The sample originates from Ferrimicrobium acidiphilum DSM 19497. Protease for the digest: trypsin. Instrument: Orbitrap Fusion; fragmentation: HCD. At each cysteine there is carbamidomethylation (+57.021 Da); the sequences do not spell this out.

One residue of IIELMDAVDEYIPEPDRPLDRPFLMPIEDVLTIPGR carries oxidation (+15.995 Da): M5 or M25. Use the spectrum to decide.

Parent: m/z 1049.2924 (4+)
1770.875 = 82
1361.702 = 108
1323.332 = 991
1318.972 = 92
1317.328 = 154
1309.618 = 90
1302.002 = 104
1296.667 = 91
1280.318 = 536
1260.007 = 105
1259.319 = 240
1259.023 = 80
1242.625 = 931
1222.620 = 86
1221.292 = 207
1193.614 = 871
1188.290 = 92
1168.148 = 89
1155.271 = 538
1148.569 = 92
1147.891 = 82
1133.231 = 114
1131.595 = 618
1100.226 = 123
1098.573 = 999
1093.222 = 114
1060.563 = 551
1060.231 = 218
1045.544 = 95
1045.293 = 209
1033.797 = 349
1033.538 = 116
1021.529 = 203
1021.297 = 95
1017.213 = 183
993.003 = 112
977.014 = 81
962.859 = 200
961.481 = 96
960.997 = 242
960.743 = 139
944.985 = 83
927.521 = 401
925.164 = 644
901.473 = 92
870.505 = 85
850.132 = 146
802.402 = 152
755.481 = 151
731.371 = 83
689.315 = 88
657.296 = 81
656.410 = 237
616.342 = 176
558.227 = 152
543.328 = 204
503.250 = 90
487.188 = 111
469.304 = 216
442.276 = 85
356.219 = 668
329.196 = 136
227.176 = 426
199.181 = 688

For y(24)^3 at 925.164, y(28)^3 at 1098.573 and y(31)^3 at 1193.614, M5 gives a match and placement on M25 gives none. The site turns out to be M5: IIELM(+15.99)DAVDEYIPEPDRPLDRPFLMPIEDVLTIPGR.

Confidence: very strong
Fragment annotation: 1098.57 (y(28)^3) | 1323.33 (y(34)^3) | 1242.63 (y(32)^3) | 1193.61 (y(31)^3) | 199.18 (a(2)) | 356.22 (b(3)) | 925.16 (y(24)^3) | 1131.60 (y(29)^3) | 1060.56 (y(27)^3 isotope) | 1155.27 (y(30)^3) | 1280.32 (y(33)^3) | 227.18 (b(2)) | 927.52 (y(16)^2) | 656.41 (y(6)) | 1060.23 (y(27)^3) | 469.30 (b(4)) | 543.33 (y(5)) | 962.86 (y(25)^3) | 1017.21 (y(26)^3) | 616.34 (b(5)) | 802.40 (b(7)) | 755.48 (y(7)) | 329.20 (y(3)) | 901.47 (b(8)) | 503.25 (int EYIP) | 1168.15 (y(20)^2) | 442.28 (y(4)) | 870.51 (y(8)) | 731.37 (b(6))